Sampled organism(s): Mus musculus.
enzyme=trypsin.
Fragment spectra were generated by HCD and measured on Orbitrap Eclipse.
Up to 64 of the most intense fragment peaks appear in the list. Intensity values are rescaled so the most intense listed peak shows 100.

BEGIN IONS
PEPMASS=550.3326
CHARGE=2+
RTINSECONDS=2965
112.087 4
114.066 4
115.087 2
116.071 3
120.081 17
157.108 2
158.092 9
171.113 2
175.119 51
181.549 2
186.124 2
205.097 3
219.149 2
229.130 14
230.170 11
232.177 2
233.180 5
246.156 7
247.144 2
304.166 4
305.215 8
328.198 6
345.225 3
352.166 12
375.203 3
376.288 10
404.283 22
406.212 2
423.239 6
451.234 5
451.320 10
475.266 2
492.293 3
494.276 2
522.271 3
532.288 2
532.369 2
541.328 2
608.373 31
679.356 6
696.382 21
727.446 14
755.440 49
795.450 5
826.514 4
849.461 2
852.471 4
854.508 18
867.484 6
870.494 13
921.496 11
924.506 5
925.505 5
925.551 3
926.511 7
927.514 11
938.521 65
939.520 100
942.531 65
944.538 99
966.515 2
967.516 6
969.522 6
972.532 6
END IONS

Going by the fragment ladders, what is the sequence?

Neutral mass 1098.651 Da (precursor m/z 550.3326, 2+).

Stepping through the y ions from the C-terminus, beginning from water plus a proton (19.018):
y1 175.119: +156.101 = R
y2 246.156: +71.037 = A
y3 345.225: +99.069 = V
y4 492.293: +147.068 = F
y6 696.382: +204.089 = a gap that fits F + G (order open)
Final y -> MH+: 403.28 = V with the terminal +304.21

b series, N-terminal residue first, counted from a proton (1.007):
b1 404.283: +403.276 = V with the terminal +304.21
b3 608.373: +204.090 = a gap that fits F + G (order open)
b4 755.440: +147.067 = F
b5 854.508: +99.068 = V
b6 925.551: +71.043 = A
Gap between the last b ion and the whole peptide (MH+, less water): 156.10 = R

From these steps alone: [+304.2071]-V<gap 204.090>FVAR.

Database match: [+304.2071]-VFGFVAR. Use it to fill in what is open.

204.090 Da is FG, whose residues add up to 204.090.
Whole peptide: calculated 1098.651 Da, measured 1098.651.

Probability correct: 0.99
Interpreted peaks: 175.119 y1, 755.440 b4, 608.373 b3, 404.283 b1, 696.382 y6, 854.508 b5, 120.081 imm(F), 229.130 y2-NH3, 727.446 a4, 352.166 internal FGF, 376.288 a1, 158.092 y1-NH3, 305.215 whole tag, 246.156 y2, 328.198 y3-NH3, 679.356 y6-NH3, 451.234 internal FGFV, 826.514 a5, 304.166 internal GFV, 112.087 imm(R-NH3), 345.225 y3, 925.551 b6, 492.293 y4, 375.203 internal GFVA, 541.328 prec-H2O++, 532.288 y5-NH3, 157.108 y1-H2O, 475.266 y4-NH3